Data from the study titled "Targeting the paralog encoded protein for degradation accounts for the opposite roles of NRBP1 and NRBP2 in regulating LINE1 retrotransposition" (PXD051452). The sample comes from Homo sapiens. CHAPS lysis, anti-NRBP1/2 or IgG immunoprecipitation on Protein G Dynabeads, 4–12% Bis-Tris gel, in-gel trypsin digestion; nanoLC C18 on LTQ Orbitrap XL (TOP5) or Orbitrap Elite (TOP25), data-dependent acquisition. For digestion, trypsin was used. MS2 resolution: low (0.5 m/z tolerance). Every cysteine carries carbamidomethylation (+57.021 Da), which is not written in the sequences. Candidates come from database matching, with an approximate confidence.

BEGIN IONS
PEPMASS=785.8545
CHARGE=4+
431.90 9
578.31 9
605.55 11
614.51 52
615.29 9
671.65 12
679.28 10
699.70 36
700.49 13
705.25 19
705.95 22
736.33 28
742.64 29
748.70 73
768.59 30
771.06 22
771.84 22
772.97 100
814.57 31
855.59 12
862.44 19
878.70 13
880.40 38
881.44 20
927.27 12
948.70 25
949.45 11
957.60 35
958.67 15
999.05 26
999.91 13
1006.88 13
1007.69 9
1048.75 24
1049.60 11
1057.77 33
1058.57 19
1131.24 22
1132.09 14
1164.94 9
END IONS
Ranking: no reliable match
Observed mass: 3139.389 Da